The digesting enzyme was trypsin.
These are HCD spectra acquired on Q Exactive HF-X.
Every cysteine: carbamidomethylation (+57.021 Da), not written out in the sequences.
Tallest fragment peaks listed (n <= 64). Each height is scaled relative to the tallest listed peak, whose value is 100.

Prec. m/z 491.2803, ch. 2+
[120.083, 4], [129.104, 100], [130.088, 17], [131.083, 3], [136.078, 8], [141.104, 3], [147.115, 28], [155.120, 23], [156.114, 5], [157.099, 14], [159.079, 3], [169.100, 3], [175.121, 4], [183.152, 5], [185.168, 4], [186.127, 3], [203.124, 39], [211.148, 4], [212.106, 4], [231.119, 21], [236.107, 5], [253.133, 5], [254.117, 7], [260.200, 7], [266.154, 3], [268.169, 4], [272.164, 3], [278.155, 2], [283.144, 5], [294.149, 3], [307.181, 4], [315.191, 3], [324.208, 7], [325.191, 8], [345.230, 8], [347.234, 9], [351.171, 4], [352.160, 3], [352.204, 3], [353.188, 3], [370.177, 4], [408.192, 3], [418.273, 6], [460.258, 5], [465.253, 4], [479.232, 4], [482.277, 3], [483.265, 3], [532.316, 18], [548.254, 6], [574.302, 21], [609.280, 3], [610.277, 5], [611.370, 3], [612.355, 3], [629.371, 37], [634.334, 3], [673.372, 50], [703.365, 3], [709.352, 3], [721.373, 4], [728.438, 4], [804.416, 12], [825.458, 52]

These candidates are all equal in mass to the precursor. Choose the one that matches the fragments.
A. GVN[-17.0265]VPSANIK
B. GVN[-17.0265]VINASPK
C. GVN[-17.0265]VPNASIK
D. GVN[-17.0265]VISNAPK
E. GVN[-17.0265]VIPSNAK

The answer is C. Matched b and y ion counts: 10 for A, 8 for B, 12 for C, 8 for D and 8 for E.

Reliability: 90%
Assignments: 147.115 (y1), 260.200 (y2), 347.234 (y3), 418.273 (y4), 532.316 (y5), 629.371 (y6), 315.191 (y6^2), 728.438 (y7), 825.458 (y8), 157.099 (b2), 254.117 (b3), 353.188 (b4), 130.088 (y1-NH3), 236.107 (b3-H2O), 129.104 (a2), 325.191 (a4), 482.277 (precursor-H2O^2), 131.083 (internal AS-CO), 159.079 (internal AS), 212.106 (internal PN), 272.164 (internal ASI), 283.144 (internal PNA), 294.149 (internal N[-17.0265]VP), 370.177 (internal PNAS), 408.192 (internal N[-17.0265]VPN), 483.265 (internal PNASI)